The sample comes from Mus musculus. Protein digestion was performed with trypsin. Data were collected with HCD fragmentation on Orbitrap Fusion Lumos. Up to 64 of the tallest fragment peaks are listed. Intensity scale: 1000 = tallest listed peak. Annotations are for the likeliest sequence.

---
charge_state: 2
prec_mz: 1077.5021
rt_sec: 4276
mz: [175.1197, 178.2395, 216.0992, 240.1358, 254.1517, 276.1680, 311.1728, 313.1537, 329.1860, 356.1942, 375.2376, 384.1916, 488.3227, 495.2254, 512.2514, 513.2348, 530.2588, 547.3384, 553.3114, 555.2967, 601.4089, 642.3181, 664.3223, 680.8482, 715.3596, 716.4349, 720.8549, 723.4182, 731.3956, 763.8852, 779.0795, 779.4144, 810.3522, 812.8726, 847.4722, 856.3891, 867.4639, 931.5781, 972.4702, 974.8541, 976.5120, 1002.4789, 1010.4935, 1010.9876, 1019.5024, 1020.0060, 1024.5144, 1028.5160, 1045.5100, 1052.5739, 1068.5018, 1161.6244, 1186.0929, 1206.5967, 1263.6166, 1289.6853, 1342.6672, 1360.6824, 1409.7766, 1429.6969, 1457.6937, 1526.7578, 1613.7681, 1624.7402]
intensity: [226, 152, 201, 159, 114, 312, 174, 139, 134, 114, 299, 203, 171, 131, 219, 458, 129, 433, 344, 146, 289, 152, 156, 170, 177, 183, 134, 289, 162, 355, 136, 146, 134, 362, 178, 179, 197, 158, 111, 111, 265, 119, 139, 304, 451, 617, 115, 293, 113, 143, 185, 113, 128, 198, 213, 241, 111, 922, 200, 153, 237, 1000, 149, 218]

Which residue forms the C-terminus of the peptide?
The residue is arginine (R).

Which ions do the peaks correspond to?
1526.76: y14-H3PO4, 1360.68: y12, 513.23: b5-NH3, 812.87: y14²⁺, 763.89: y14-H3PO4²⁺, 276.17: y2, 375.24: y3, 1028.52: precursor-H3PO4²⁺, 601.41: y5, 976.51: y8, 175.12: y1, 512.25: b5-H2O, 1624.74: y14, 1263.62: y11, 216.10: b2, 1206.60: y10, 1068.50: precursor-H2O²⁺, 716.43: y6, 856.39: y15²⁺, 847.47: y7, 715.36: y13-H3PO4²⁺, 311.17: b3-H2O, 488.32: y4, 680.85: y12²⁺, 1429.70: y13-H3PO4, 329.19: b3, 530.26: b5, 1342.67: y12-H2O

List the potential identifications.
QSLNSPS[Phospho]PGETEMDLLVTR 0.99

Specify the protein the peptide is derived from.
RIKEN cDNA D430041D05 gene (D430041D05Rik, A0A2R8VKG2), residues 1725 to 1743 (shared; other genes: 1).